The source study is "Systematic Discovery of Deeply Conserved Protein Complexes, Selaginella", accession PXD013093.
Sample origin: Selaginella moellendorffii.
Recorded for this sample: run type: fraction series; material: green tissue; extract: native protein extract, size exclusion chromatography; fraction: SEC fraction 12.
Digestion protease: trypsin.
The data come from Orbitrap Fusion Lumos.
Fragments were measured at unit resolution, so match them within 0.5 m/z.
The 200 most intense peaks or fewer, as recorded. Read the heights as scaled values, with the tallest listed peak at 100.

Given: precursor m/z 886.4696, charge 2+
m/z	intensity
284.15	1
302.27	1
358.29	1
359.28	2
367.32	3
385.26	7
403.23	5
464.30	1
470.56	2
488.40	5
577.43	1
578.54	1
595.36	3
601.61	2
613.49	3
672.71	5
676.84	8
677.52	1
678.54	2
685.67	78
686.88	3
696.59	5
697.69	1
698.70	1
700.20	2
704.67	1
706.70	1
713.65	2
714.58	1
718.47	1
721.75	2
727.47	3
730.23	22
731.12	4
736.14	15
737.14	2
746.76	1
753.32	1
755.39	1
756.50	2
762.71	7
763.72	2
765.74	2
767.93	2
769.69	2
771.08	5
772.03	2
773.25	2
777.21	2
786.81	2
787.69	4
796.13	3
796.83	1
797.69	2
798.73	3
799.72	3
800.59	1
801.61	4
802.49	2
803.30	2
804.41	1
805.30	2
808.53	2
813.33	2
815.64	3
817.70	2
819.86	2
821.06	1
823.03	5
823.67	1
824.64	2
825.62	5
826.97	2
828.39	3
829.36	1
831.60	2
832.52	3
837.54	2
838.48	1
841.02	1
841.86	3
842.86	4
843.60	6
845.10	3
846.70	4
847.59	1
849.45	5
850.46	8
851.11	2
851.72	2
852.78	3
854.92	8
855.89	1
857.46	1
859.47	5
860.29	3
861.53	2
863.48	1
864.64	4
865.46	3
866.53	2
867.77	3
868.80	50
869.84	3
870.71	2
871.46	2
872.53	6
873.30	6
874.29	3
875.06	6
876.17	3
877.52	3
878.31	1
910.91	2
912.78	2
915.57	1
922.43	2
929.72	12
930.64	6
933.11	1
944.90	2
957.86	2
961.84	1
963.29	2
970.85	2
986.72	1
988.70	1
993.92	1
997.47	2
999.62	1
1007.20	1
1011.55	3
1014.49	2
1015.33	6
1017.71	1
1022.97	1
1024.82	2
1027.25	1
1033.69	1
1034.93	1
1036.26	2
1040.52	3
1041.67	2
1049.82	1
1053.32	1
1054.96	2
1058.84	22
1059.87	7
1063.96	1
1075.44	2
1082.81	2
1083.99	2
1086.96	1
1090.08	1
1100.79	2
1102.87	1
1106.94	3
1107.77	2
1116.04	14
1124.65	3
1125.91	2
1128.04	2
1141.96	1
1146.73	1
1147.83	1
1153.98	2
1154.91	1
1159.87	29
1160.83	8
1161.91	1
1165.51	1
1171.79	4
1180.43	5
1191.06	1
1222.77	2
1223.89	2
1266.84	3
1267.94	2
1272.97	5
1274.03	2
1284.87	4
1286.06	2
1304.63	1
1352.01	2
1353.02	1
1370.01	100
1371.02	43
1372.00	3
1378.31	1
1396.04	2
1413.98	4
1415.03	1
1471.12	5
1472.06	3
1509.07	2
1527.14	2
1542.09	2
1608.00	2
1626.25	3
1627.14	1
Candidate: ETATPLTEQEALEIVK
ID confidence: almost certain, 99%
Molecular formula: C77H130N18O29; Precursor error: -0.3 ppm; Explained intensity: 45%; Cleavages seen: 12 of 15; Precursor neutral mass: 1770.925 Da; Residues the ladder does not order: E1-T2, I14-K16
Assignments: 601.61 = y5 | 672.71 = y6 | 801.61 = y7 | 929.72 = y8 | 1058.84 = y9 | 1159.87 = y10 | 1272.97 = y11 | 1370.01 = y12 | 685.67 = y12++ | 736.14 = y13++ | 1542.09 = y14 | 613.49 = b6 | 843.60 = b8 | 1171.79 = b11 | 1284.87 = b12 | 1413.98 = b13 | 1352.01 = y12-H2O | 696.59 = b7-H2O | 825.62 = b8-H2O | 1266.84 = b12-H2O | 815.64 = a8 | 697.69 = b7-H2O isotope | 802.49 = y7 isotope | 930.64 = y8 isotope | 1059.87 = y9 isotope | 1160.83 = y10 isotope | 1267.94 = b12-H2O isotope | 1274.03 = y11 isotope | 1286.06 = b12 isotope | 1353.02 = y12-H2O isotope | 1371.02 = y12 isotope | 1415.03 = b13 isotope